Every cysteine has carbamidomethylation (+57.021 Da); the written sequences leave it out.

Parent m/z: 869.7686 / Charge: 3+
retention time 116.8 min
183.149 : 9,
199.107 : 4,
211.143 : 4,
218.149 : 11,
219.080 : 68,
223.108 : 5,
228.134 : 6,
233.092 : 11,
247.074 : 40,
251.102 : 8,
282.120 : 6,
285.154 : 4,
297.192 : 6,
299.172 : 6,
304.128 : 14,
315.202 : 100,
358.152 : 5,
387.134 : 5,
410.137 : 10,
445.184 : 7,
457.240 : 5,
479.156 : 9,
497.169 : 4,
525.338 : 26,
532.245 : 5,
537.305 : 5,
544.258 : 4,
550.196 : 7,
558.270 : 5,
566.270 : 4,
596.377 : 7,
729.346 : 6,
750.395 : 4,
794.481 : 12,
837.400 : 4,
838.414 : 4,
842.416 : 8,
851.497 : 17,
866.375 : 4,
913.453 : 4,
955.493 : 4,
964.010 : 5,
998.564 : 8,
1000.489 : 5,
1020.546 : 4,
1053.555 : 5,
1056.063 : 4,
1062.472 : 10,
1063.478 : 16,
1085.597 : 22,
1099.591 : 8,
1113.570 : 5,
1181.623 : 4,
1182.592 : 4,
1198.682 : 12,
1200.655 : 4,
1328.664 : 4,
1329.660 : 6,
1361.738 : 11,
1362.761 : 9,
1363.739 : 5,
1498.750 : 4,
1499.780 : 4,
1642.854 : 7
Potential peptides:
#1 DMYSALNAVSGHYISFGPTAPIPAK (0.99)
Formula: C119H179N29O35S
Monoisotopic mass: 2606.2839 Da
Error: +0.0 ppm
Backbone bonds with an ion: 17 of 24
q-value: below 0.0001
Neutral mass: 2606.284 Da
Order taken from the database: D1-M2, N7-A8, S10-H12, P18-T19, P21-I22, A24-K25
Explained peaks: 218.15: y2, 315.20: y3, 525.34: y5, 596.38: y6, 794.48: y8, 851.50: y9, 998.56: y10, 1085.60: y11, 1198.68: y12, 1361.74: y13, 1642.85: y16, 964.01: y19++, 1020.55: y20++, 1056.06: y21++, 1099.59: y22++, 247.07: b2, 410.14: b3, 497.17: b4, 866.38: b8, 297.19: y3-H2O, 955.49: y19-NH3++, 479.16: b4-H2O, 550.20: b5-H2O, 219.08: a2, 183.15: internal PI-CO, 199.11: internal PT, 211.14: internal PI, 223.11: internal YS-CO, 228.13: internal LN, 233.09: internal YS-H2O, 251.10: internal YS, 282.12: internal SGH, 285.15: internal NAV, 299.17: internal ALN, 358.15: internal GHY, 445.18: internal SGHY

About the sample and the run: The specimen is from Glycine max. The sample: material: leaf; setting: growth chamber, vermiculite; time: 28 days after planting. enzyme=trypsin. For these measurements the instrument was Q Exactive HF.